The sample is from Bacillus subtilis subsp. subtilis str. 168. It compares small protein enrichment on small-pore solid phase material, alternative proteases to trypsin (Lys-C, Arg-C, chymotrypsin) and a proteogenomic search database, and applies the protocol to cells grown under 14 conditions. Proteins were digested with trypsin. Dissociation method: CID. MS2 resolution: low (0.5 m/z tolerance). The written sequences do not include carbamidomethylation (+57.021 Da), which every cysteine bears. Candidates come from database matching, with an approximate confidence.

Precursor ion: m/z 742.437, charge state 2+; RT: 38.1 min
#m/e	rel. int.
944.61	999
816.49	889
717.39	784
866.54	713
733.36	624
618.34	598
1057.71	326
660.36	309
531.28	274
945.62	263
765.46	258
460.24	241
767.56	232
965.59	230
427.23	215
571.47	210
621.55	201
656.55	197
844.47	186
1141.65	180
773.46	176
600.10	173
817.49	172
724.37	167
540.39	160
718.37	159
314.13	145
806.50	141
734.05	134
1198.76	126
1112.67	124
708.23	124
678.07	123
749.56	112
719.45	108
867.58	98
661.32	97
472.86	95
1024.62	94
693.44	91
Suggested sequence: ELALIKVVSAPSTR (confident, 99%)
Modified residues: none
Molecular formula: C66H118N18O20
Bond coverage: 10 of 13
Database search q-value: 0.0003
Source protein: Acetolactate synthase small subunit (ilvH, P37252)
Location: 86-99
Protein's organism: Bacillus subtilis
Observed mass: 1482.859 Da
Residues the ladder does not order: P11-R14
Fragment ions:
b3 314.13
b4 427.23
y4 460.24
y9^2 472.86
y5 531.28
b5 540.39
y6 618.34
y12^2 621.55
y13^2 678.07
y7 717.39
y7 13C 718.37
p-18^2 733.36
b7-18 749.56
b7 767.56
y8 816.49
y8 13C 817.49
b8 866.54
b8 13C 867.58
y9 944.61
y9 13C 945.62
b10 1024.62
y10 1057.71